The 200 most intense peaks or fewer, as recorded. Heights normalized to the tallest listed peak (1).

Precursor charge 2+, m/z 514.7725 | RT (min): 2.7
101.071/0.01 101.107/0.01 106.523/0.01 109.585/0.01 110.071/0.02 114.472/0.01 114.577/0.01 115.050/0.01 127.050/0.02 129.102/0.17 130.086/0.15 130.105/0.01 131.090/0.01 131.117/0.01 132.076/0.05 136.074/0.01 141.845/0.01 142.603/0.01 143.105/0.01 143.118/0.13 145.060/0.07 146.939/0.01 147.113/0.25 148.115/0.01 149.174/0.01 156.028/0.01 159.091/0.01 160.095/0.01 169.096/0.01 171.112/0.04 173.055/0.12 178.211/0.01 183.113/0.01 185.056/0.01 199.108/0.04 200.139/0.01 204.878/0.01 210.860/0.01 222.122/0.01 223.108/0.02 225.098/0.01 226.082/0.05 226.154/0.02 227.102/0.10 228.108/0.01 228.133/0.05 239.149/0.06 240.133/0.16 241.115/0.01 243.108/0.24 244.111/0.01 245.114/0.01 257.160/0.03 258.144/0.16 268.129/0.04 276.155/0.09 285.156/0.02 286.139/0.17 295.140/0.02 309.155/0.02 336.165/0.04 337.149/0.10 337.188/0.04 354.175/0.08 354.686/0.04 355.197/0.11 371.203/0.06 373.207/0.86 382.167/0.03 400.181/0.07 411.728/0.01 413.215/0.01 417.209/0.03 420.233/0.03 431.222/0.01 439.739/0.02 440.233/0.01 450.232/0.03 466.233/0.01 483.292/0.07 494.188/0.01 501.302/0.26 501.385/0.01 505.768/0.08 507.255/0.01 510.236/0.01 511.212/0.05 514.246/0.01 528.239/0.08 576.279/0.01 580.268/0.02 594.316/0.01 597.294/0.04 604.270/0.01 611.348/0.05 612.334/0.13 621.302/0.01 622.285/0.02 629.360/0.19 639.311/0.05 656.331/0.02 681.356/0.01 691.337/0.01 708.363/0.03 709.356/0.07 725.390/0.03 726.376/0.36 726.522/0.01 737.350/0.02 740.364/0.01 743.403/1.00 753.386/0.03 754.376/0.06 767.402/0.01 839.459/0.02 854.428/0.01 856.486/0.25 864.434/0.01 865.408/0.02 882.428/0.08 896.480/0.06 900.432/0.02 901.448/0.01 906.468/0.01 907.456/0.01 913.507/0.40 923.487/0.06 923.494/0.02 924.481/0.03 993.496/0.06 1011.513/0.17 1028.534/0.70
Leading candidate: DGLNQKPEK
Est. probability: 0.99
Modifications: none
Formula: C43H73N13O16
Monoisotopic mass: 1027.5298 Da
Precursor mass error: +0.6 ppm
Explained intensity: 79%
Bonds covered: 8 of 8
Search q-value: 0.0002
Residues whose order the peaks leave open: none
Marked peaks: 147.113 -> y1, 276.155 -> y2, 373.207 -> y3, 501.302 -> y4, 629.360 -> y5, 743.403 -> y6, 856.486 -> y7, 913.507 -> y8, 173.055 -> b2, 286.139 -> b3, 400.181 -> b4, 528.239 -> b5, 656.331 -> b6, 753.386 -> b7, 882.428 -> b8, 129.102 -> y1-H2O, 130.086 -> y1-NH3, 355.197 -> y3-H2O, 483.292 -> y4-H2O, 611.348 -> y5-H2O, 612.334 -> y5-NH3, 725.390 -> y6-H2O, 726.376 -> y6-NH3, 839.459 -> y7-NH3, 420.233 -> y7-NH3^2, 896.480 -> y8-NH3, 268.129 -> b3-H2O, 382.167 -> b4-H2O, 511.212 -> b5-NH3, 639.311 -> b6-NH3, 865.408 -> b8-NH3, 145.060 -> a2, 258.144 -> a3, 505.768 -> p-H2O^2, 1028.534 -> p, 143.118 -> internal-GL-CO, 171.112 -> internal-GL, 199.108 -> internal-PE-CO, 200.139 -> internal-LN-CO, 226.154 -> internal-KP, 227.102 -> internal-PE, 228.133 -> internal-LN, 243.108 -> internal-NQ, 257.160 -> internal-QK, 285.156 -> internal-GLN, 371.203 -> internal-NQK, 413.215 -> internal-GLNQ, 101.071 -> immonium Q, 101.107 -> immonium K, 130.105 -> y1-H2O iso1, 131.090 -> y1-NH3 iso1, 148.115 -> y1 iso1, 244.111 -> internal-NQ iso1

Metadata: Digestion protease: trypsin. Instrument used: Orbitrap Fusion Lumos.